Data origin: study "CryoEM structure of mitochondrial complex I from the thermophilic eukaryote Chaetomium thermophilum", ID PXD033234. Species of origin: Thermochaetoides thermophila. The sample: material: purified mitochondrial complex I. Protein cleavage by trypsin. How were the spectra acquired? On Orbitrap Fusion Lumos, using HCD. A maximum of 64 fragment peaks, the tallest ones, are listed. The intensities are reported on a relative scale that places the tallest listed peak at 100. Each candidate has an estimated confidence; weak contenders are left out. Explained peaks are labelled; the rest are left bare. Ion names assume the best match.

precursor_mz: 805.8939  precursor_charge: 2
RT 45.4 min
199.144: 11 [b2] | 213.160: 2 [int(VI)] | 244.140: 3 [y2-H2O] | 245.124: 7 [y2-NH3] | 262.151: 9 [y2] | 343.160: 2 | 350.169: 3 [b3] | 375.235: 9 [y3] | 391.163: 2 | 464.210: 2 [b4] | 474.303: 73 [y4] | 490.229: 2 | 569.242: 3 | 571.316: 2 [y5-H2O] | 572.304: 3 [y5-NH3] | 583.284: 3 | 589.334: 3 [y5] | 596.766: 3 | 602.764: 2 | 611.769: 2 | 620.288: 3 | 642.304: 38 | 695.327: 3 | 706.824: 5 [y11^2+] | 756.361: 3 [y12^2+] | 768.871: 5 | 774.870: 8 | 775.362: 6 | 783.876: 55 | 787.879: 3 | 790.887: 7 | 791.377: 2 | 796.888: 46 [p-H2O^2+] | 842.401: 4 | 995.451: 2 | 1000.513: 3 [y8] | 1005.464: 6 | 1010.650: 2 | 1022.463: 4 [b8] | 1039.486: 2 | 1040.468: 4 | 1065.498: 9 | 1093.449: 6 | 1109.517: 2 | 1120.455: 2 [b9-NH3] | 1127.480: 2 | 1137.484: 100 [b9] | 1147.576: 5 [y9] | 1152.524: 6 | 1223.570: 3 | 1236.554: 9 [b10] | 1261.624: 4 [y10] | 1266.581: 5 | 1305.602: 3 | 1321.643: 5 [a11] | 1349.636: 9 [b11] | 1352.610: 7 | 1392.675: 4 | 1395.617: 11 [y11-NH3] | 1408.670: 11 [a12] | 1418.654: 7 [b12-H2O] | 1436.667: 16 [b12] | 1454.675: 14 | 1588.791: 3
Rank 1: VVENFYFTDVISR plus a sodium ion in place of a proton (+21.982 Da), site not determined (confidence 90%)
From protein: NADH-ubiquinone oxidoreductase 78 kDa subunit, mitochondrial (CTHT_0005960, G0RYA1)
Species: Chaetomium thermophilum
Neutral mass: 1609.773 Da